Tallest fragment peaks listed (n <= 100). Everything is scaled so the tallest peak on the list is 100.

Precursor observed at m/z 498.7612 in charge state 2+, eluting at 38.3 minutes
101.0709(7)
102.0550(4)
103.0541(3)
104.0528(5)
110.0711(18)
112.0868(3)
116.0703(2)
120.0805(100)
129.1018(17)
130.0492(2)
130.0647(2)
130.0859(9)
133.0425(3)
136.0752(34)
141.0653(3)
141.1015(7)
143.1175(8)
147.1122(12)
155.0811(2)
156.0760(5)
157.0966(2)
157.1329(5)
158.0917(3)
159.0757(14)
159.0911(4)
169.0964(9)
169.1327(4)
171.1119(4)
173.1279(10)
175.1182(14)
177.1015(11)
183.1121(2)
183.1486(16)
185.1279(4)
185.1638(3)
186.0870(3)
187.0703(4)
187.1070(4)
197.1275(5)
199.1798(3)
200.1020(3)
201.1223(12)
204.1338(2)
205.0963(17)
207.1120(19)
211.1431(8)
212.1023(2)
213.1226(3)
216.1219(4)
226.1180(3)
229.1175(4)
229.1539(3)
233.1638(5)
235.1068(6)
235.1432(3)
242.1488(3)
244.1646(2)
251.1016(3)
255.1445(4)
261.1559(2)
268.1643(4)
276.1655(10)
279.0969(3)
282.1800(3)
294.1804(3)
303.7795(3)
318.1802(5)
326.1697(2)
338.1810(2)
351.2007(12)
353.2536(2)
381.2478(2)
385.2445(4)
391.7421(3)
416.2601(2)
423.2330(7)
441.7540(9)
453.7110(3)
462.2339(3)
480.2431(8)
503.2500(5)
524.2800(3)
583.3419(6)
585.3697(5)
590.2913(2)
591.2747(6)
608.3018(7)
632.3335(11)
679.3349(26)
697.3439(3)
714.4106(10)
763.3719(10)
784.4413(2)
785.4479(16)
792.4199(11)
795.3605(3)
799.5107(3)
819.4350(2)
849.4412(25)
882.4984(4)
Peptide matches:
1. FGLAQEGFK [very strong]
Monoisotopic mass: 995.5076 Da | Bonds covered: 8 of 8 | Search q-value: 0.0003 | Precursor neutral mass: 995.508 Da | Peptide ends: one end was not made by the enzyme | Residues the ladder does not order: none
Peak labels:
- Imm-Q, 101.0709
- Imm-E, 102.0550
- Imm-F, 120.0805
- y1-H2O, 129.1018
- y1-NH3, 130.0859
- y1, 147.1122
- a2, 177.1015
- b2, 205.0963
- int. GLA, 242.1488
- y2, 294.1804
- b3, 318.1802
- y3, 351.2007
- y4-H2O, 462.2339
- y4, 480.2431
- y5-H2O, 590.2913
- y5-NH3, 591.2747
- y5, 608.3018
- y6, 679.3349
- y7, 792.4199
- y8, 849.4412

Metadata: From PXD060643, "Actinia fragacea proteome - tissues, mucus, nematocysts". Organism: Actinia fragacea. Recorded for this sample: extract: SDT buffer protein extract, trypsin digest. Digestion was done with trypsin. Acquisition: HCD on Q Exactive HF.